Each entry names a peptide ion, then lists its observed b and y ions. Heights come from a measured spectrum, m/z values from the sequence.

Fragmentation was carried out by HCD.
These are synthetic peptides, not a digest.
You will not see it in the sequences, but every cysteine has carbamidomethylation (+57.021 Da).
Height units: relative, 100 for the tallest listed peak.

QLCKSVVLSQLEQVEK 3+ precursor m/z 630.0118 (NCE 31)
147.113	81 [y1]
242.150	30 [b2]
276.155	30 [y2]
375.224	22 [y3]
402.181	7 [b3]
408.226	7 [b7^2+]
503.282	33 [y4]
537.295	7 [y9^2+]
572.313	7 [b10^2+]
617.308	15 [b5]
632.325	78 [y5]
679.880	7 [y12^2+]
716.376	33 [b6]
745.409	96 [y6]
815.444	37 [b7]
823.943	22 [y14^2+]
873.468	41 [y7]
960.500	100 [y8]
1015.560	7 [b9]
1073.584	41 [y9]

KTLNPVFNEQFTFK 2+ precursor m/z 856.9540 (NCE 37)
147.113	57 [y1]
230.150	24 [b2]
294.181	76 [y2]
343.234	46 [b3]
395.229	100 [y3]
457.277	22 [b4]
522.280	6 [b9^2+]
542.297	59 [y4]
628.819	7 [y10^2+]
670.356	39 [y5]
799.398	26 [y6]
800.466	17 [b7]
913.441	37 [y7]
1060.510	72 [y8]
1159.578	24 [y9]
1171.611	15 [b10]
1256.631	93 [y10]
1370.674	19 [y11]

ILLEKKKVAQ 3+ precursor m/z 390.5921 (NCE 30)
147.076	38 [y1]
218.114	15 [y2]
227.175	22 [b2]
317.182	2 [y3]
351.237	14 [y6^2+]
415.758	11 [y7^2+]
427.297	3 [b7^2+]
445.277	7 [y4]
472.300	83 [y8^2+]
512.350	2 [b9^2+]
528.842	100 [y9^2+]
573.372	17 [y5]
701.467	18 [y6]
830.509	18 [y7]
943.594	2 [y8]